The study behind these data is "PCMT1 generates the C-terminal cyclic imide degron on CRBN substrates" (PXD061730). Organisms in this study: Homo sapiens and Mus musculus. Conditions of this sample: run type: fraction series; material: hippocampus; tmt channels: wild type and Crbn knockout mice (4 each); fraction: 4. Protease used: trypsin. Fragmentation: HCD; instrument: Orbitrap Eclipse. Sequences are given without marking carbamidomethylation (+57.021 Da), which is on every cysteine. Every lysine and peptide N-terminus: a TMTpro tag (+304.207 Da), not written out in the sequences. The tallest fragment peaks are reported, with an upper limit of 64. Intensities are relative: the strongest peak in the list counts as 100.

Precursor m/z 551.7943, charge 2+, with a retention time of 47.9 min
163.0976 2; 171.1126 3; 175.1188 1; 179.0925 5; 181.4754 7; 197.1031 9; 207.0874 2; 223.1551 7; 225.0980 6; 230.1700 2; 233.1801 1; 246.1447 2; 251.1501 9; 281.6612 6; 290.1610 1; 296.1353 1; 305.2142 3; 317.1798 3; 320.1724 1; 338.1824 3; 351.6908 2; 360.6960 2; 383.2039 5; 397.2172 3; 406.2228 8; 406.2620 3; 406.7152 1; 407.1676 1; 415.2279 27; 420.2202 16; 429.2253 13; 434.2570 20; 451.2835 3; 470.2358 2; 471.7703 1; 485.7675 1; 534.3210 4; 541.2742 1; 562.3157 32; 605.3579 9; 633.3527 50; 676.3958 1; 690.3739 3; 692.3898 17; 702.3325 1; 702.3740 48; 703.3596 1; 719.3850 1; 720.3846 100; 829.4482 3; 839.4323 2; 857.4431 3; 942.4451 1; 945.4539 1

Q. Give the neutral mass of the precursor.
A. Applying (m/z − 1.00728) × 2 yields 1101.574 Da.

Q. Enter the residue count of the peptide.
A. A total of 8 residues.

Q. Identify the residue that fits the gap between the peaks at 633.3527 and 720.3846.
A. The match is serine (S): gap 87.0319, residue mass 87.0320.

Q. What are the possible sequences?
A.
* EQASHLGG (0.99)

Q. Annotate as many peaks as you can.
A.
- 246.1447: y3 +LGG
- 383.2039: y4 +H
- 470.2358: y5 +S
- 541.2742: y6 +A
- 434.2570: b1 +E
- 562.3157: b2 +Q
- 633.3527: b3 +A
- 720.3846: b4 +S
- 857.4431: b5 +H
- 429.2253: b5++
- 485.7675: b6++ +L
- 702.3740: b4-H2O
- 703.3596: b4-NH3
- 839.4323: b5-H2O
- 420.2202: b5-H2O++
- 406.2620: a1
- 534.3210: a2
- 605.3579: a3
- 692.3898: a4
- 829.4482: a5
- 171.1126: int. LG
- 197.1031: int. SH-CO
- 207.0874: int. SH-H2O
- 223.1551: int. HL-CO
- 225.0980: int. SH
- 251.1501: int. HL
- 296.1353: int. ASH
- 320.1724: int. SHL-H2O
- 338.1824: int. SHL
- 305.2142: whole tag

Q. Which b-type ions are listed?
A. b1, b2, b3, b4, b5 and b6.